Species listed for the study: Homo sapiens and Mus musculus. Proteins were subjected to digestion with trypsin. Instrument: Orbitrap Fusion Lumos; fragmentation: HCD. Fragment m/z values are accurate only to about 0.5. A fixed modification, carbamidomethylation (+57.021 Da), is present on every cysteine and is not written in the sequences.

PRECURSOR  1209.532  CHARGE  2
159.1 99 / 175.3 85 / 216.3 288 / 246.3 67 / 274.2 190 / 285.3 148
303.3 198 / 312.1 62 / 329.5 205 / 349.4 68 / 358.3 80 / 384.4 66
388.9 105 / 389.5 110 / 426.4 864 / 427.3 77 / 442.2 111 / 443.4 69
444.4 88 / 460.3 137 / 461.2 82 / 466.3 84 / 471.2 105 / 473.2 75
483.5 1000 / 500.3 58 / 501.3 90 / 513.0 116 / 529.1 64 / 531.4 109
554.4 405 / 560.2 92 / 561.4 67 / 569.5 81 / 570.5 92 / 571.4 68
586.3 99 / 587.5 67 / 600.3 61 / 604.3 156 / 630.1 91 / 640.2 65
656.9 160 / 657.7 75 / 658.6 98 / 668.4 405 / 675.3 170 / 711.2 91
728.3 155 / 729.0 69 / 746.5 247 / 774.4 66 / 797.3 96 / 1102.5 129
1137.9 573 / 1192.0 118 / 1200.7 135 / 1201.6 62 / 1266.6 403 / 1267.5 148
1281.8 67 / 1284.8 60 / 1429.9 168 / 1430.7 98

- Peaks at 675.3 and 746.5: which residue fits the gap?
  That is a gap of 71.2, so it matches alanine (A) (residue mass 71.0).

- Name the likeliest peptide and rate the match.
  SQSWDAAGWYEGPWENAGPPGR 0.99

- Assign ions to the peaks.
  175.3 y1 | 329.5 y3 | 426.4 y4 | 483.5 y5 | 554.4 y6 | 668.4 y7 | 797.3 y8 | 1137.9 y11 | 569.5 y11++ | 1266.6 y12 | 1429.9 y13 | 1102.5 y20++ | 216.3 b2 | 303.3 b3 | 604.3 b5 | 675.3 b6 | 746.5 b7 | 1281.8 b11 | 466.3 y5-NH3 | 285.3 b3-H2O | 471.2 b4-H2O | 586.3 b5-H2O | 658.6 b6-NH3 | 728.3 b7-H2O | 1200.7 prec-H2O++ | 159.1 imm(W) | 427.3 y4 isotope | 1267.5 y12 isotope | 1430.7 y13 isotope

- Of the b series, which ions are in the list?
  b2, b3, b5, b6, b7 and b11.

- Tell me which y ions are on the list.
  y1, y3, y4, y5, y6, y7, y8, y11, y12, y13 and y20.